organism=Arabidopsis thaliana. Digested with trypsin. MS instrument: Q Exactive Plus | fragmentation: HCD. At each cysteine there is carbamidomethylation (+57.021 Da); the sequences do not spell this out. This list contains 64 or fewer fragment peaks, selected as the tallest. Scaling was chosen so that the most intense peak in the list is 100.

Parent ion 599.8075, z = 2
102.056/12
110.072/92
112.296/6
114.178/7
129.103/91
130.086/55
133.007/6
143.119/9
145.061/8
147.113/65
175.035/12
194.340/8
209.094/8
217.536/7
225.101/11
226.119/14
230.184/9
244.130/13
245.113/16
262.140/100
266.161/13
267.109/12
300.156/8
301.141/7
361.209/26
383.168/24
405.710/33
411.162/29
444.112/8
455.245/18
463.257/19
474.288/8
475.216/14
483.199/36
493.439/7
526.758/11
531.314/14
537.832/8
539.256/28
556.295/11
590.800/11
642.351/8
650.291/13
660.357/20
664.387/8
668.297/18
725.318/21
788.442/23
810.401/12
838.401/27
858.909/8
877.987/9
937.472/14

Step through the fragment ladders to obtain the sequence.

The precursor, m/z 599.8075 with charge state 2+, has neutral mass 1197.600 Da.

y ions read from the C-terminal end; the starting point is water plus a proton (19.018):
y1 147.113: +128.095 = K
y2 262.140: +115.027 = D
y3 361.209: +99.069 = V
y4 474.288: +113.079 = L/I
y5 531.314: +57.026 = G
y6 660.357: +129.043 = E
y7 788.442: +128.085 = K
Last y ion to MH+: 410.17 = residues left unassigned

b series, reading in from the N-terminus, initial value a proton (1.007):
b2 145.061: +144.054 = a gap, perhaps G + S
b4 411.162: +266.101 = a gap, perhaps E + H
b5 539.256: +128.094 = K
b6 668.297: +129.041 = E
b7 725.318: +57.021 = G
b8 838.401: +113.083 = L/I
b9 937.472: +99.071 = V
Remaining mass between the last b ion and MH+ - H2O: 243.13 = a gap, perhaps D + K, or R + S

The steps fix (144.054 Da)(266.101 Da)KEGLVDK, where a mass stands for residues that they leave open. L is written for L/I.

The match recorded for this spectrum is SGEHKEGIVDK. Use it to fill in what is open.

The gap of 144.054 is SG, calculated 144.053.
The gap of 266.101 is EH, calculated 266.102.
Peptide mass: 1197.599 Da (calculated).

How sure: confident
Peak identities: 102.056 E immonium; 110.072 H immonium; 129.103 y(1)-H2O; 130.086 y(1)-NH3; 145.061 b(2); 147.113 y(1); 244.130 y(2)-H2O; 245.113 y(2)-NH3; 262.140 y(2); 266.161 y(5)^2+; 267.109 int. EH; 300.156 int. EGI; 361.209 y(3); 383.168 a(4); 411.162 b(4); 463.257 y(8)^2+; 474.288 y(4); 526.758 b(10)^2+; 531.314 y(5); 539.256 b(5); 556.295 y(10)^2+; 590.800 p-H2O^2+; 642.351 y(6)-H2O; 650.291 b(6)-H2O; 660.357 y(6); 668.297 b(6); 725.318 b(7); 788.442 y(7); 838.401 b(8); 937.472 b(9)